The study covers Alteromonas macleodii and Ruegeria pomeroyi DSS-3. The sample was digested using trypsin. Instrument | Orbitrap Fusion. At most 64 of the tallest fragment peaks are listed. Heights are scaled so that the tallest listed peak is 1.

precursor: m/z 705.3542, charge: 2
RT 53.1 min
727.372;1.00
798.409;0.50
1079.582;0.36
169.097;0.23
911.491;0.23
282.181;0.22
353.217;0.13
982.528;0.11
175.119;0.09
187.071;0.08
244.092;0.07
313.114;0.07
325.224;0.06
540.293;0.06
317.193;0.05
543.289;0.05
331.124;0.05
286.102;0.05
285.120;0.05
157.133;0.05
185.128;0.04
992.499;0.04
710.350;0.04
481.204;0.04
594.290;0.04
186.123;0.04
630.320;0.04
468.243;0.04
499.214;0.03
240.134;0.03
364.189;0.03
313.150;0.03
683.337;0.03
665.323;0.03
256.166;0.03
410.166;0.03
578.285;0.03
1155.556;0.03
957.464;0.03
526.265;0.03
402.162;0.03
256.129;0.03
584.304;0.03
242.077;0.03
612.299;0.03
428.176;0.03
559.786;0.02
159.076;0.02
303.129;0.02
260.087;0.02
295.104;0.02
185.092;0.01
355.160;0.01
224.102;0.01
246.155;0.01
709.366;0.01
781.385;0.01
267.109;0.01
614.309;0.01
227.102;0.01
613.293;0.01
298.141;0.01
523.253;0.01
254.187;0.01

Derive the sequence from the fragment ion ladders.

Given a precursor m/z of 705.3542 and a charge of 2+, the neutral mass equals 1408.694 Da.

Series: y; read from: C-terminus; start: water plus a proton (19.018):
y1 175.119: +156.101 = R
y2 246.155: +71.036 = A
y3 317.193: +71.038 = A
y5 543.289: +226.096 = a gap, perhaps E + P
y6 630.320: +87.031 = S
y7 727.372: +97.052 = P
y8 798.409: +71.037 = A
y9 911.491: +113.082 = L/I
y10 982.528: +71.037 = A
y11 1079.582: +97.054 = P
From the last y ion up to MH+: 330.12 = a gap, left open

b series, N-terminal residue first, counted from a proton (1.007):
b(n) 187.071: +186.064 = a gap, perhaps W, or A + D, or E + G
b(n) 244.092: +57.021 = G
b(n) 331.124: +87.032 = S
b(n) 428.176: +97.052 = P
b(n) 499.214: +71.038 = A
b(n) 612.299: +113.085 = L/I
b(n) 683.337: +71.038 = A

Reading, N- to C-terminus: <186.064>GSPALAPS<226.096>AAR (unresolved stretches are given as masses). L stands for leucine or isoleucine, which have the same mass.

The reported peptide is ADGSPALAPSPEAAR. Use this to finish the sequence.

186.064 = AD (calculated 186.064)
226.096 = PE (calculated 226.095)
Its calculated mass is 1408.695 Da, and the precursor gives 1408.694.

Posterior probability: 99%
Assignments:
157.133 → int. AL-CO
159.076 → a2
169.097 → int. PA
175.119 → y1
185.092 → int. SP
185.128 → int. AL
187.071 → b2
227.102 → int. PE
242.077 → int. DGS-H2O
244.092 → b3
246.155 → y2
256.129 → int. SPA
256.166 → int. ALA
260.087 → int. DGS
282.181 → int. PAL
298.141 → int. PEA
303.129 → a4
313.114 → b4-H2O
313.150 → int. GSPA
317.193 → y3
331.124 → b4
353.217 → int. PALA
364.189 → y7++
410.166 → b5-H2O
428.176 → b5
481.204 → b6-H2O
499.214 → b6
526.265 → y5-NH3
540.293 → y11++
543.289 → y5
584.304 → a7
594.290 → b7-H2O
612.299 → b7
613.293 → y6-NH3
630.320 → y6
665.323 → b8-H2O
683.337 → b8
709.366 → y7-H2O
710.350 → y7-NH3
727.372 → y7
781.385 → y8-NH3
798.409 → y8
911.491 → y9
982.528 → y10
1079.582 → y11